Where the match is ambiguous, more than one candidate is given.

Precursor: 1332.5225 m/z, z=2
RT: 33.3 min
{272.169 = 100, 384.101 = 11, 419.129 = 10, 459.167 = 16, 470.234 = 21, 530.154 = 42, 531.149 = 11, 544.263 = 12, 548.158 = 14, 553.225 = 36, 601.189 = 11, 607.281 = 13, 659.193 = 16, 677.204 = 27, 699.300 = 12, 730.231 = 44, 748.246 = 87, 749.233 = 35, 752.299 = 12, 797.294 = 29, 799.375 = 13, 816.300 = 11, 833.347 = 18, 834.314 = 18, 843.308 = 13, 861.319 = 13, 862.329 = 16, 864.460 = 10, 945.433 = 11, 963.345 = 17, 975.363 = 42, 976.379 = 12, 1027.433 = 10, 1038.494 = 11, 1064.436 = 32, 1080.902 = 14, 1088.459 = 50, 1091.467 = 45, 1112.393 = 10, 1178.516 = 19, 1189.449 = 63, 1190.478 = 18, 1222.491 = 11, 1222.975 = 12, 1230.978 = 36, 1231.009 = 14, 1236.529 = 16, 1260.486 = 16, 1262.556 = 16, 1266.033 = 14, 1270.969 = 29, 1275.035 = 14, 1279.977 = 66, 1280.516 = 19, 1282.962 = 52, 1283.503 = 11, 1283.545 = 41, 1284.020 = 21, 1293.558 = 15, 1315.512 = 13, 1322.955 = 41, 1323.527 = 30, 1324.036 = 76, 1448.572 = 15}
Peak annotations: {"272.169": "y2", "419.129": "b3", "459.167": "int. EEEA", "470.234": "y4-98", "530.154": "b4-18", "548.158": "b4", "659.193": "b5-18", "677.204": "b5", "730.231": "b6-18", "748.246": "b6", "816.300": "y6-18", "834.314": "y6", "843.308": "b7-18", "861.319": "b7", "963.345": "y7", "975.363": "b8", "1088.459": "b9", "1091.467": "y9-98", "1189.449": "y9", "1260.486": "y10", "1283.545": "precursor-98^2", "1323.527": "precursor-18^2", "1324.036": "precursor-17^2", "1448.572": "y12"}
Leading candidate: EC[Carbamidomethyl]EEEAINIQSTAPEEEHES[Phospho]PR
Confidence: 0.99
Monoisotopic mass: 2663.0694 Da | Error: -14.6 ppm | Share of listed intensity explained: 52% | Backbone bonds with an ion: 13 of 21 | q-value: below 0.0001 | Order not shown by the fragments: E1-E3, S11-T12, P14-E15, E17-S20, P21-R22

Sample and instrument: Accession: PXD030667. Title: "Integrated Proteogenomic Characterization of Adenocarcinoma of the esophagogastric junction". The sample derives from Homo sapiens. Digest: trypsin. Data were collected on autoflex.